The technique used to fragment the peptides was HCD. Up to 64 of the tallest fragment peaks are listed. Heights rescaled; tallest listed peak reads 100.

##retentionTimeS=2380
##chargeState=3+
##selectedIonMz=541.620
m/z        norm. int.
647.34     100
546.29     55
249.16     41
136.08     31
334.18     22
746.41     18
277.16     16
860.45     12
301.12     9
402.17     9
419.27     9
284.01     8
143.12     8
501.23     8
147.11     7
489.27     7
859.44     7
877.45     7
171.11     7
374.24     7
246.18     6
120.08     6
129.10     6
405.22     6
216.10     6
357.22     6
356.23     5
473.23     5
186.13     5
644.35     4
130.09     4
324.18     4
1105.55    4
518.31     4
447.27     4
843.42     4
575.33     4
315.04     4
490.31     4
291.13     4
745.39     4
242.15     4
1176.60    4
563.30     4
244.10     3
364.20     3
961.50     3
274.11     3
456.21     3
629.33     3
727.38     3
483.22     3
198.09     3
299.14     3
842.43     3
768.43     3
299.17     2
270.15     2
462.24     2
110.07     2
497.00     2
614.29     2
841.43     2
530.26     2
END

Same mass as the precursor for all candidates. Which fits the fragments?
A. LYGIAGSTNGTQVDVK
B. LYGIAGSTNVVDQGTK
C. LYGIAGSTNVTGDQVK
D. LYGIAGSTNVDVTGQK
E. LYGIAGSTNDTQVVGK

C

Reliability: secure
Peak annotations:
y1	147.11
y2	246.18
y3	374.24
y4	489.27
y5	546.29
y6	647.34
y6++	324.18
y7	746.41
y8	860.45
y9	961.50
y11	1105.55
y12	1176.60
b2	277.16
b3	334.18
b4	447.27
b5	518.31
b6	575.33
b9	877.45
y1-H2O	129.10
y1-NH3	130.09
y3-H2O	356.23
y3-NH3	357.22
y6-H2O	629.33
b7-H2O	644.35
b8-H2O	745.39
b9-H2O	859.44
a2	249.16
a4	419.27
internal GI-CO	143.12
internal GI	171.11
internal TN-H2O	198.09
internal TN	216.10
internal GIA	242.15
internal DQ	244.10
internal TGD	274.11
internal GIAG	299.17
internal GDQ	301.12
internal TGDQ	402.17
internal YGIA	405.22
imm(Y)	136.08